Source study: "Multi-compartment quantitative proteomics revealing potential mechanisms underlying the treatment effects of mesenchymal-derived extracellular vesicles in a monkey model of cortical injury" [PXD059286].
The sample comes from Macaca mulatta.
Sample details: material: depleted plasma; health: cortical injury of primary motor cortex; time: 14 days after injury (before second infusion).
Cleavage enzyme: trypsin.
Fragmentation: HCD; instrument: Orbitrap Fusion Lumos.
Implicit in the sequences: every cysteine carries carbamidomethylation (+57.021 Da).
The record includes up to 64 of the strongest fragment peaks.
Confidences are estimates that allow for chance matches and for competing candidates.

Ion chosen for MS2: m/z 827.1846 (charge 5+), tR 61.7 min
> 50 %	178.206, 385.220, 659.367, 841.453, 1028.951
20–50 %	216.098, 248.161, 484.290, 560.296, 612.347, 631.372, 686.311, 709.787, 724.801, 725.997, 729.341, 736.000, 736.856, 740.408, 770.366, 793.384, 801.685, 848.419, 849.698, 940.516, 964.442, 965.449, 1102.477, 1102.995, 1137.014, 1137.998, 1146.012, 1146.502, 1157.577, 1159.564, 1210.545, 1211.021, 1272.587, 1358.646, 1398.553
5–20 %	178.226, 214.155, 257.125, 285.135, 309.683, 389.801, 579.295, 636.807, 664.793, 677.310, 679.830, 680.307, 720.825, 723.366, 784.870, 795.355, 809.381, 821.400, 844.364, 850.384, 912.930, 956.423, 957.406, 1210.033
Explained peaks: 248.16 y2 | 385.22 y3 | 484.29 y4 | 612.35 y5 | 740.41 y6 | 841.45 y7 | 940.52 y8 | 1157.58 y10 | 579.30 y10²⁺ | 1358.65 y12 | 679.83 y12²⁺ | 736.86 y13²⁺ | 793.38 y14²⁺ | 560.30 b4 | 659.37 b5 | 770.37 b12²⁺ | 964.44 b15²⁺ | 1028.95 b16²⁺ | 686.31 b16³⁺ | 1102.48 b17²⁺ | 1146.01 b18²⁺ | 1210.03 b19²⁺ | 849.70 b20³⁺ | 723.37 y6-NH3 | 784.87 y14-NH3²⁺ | 848.42 y15-H2O²⁺ | 912.93 y16-NH3²⁺ | 1137.01 b18-H2O²⁺ | 631.37 a5 | 216.10 internal SQ | 257.13 internal QQ | 285.14 internal FH | 1210.55 b19²⁺ isotope
Assignment: KFFHVPNCDKHEVCEEFSQQLNSNGCVTQQVHTK, near certain
Theoretical neutral mass: 4130.8786 Da
Intensity explained: 59%
Bond coverage: 19 of 33
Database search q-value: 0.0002
Species: Macaca mulatta